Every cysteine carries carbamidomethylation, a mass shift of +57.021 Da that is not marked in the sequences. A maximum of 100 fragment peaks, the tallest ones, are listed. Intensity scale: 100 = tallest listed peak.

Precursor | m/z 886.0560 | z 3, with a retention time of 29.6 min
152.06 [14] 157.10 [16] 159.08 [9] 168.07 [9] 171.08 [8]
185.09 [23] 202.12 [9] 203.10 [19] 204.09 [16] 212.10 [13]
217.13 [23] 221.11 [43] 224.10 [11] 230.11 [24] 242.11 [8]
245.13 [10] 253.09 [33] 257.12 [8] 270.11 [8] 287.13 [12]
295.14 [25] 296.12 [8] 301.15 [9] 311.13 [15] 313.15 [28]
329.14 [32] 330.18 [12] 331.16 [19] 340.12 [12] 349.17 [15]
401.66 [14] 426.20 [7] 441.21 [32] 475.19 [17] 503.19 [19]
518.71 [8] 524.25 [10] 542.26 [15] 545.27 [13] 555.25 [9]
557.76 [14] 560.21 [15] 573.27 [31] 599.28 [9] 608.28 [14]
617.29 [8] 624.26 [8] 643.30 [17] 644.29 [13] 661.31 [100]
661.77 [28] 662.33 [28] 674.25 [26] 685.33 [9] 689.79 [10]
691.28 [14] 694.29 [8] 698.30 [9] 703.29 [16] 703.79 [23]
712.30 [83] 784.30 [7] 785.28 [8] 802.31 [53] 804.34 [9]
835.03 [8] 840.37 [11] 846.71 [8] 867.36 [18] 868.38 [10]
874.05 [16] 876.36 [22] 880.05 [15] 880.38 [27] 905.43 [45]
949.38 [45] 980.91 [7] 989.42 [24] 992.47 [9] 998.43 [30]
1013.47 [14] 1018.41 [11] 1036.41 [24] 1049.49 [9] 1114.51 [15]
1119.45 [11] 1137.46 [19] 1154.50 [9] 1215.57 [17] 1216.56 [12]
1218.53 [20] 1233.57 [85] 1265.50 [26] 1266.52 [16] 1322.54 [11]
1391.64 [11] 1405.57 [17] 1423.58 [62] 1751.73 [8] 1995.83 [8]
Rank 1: HDSYGNQFSTQGTPSGSPFPSQQTT (almost certain)
Modified residues: none
Elemental formula: C113H162N32O43
Error: -0.4 ppm
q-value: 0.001
Termini: one end was not made by the enzyme
Identified fragments:
mz,ion
221.11,y(2)
349.17,y(3)
661.31,y(6)
905.43,y(8)
992.47,y(9)
1049.49,y(10)
1233.57,y(12)
1391.64,y(14)
840.37,y(24)^3
253.09,b(2)
340.12,b(3)
503.19,b(4)
560.21,b(5)
674.25,b(6)
802.31,b(7)
401.66,b(7)^2
949.38,b(8)
475.19,b(8)^2
1036.41,b(9)
518.71,b(9)^2
1137.46,b(10)
1265.50,b(11)
1322.54,b(12)
661.77,b(12)^2
1423.58,b(13)
712.30,b(13)^2
804.34,b(15)^2
1751.73,b(17)
876.36,b(17)^2
1995.83,b(19)
998.43,b(19)^2
1154.50,b(22)^2
1218.53,b(23)^2
203.10,y(2)-H2O
331.16,y(3)-H2O
643.30,y(6)-H2O
644.29,y(6)-NH3
1215.57,y(12)-H2O
784.30,b(7)-H2O
785.28,b(7)-NH3
1018.41,b(9)-H2O
1119.45,b(10)-H2O
624.26,b(11)-H2O^2
1405.57,b(13)-H2O
703.29,b(13)-H2O^2
703.79,b(13)-NH3^2
867.36,b(17)-H2O^2
989.42,b(19)-H2O^2
880.05,precursor-H2O^3
880.38,precursor-NH3^3
157.10,PS-CO internal
159.08,GT internal
185.09,PS internal
202.12,TQ-CO internal
212.10,TQ-H2O internal
217.13,PF-CO internal
224.10,PSG-H2O internal
230.11,TQ internal
242.11,PSG internal
245.13,PF internal
257.12,QQ internal
287.13,TQG internal
295.14,PSQ-H2O internal
313.15,PSQ internal
329.14,PSGS internal
426.20,PSGSP internal
441.21,PSQQ internal
542.26,PSQQT internal
573.27,PSGSPF internal
685.33,PFPSQQ internal

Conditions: The peptides come from proteins digested with trypsin. The data were collected using HCD fragmentation.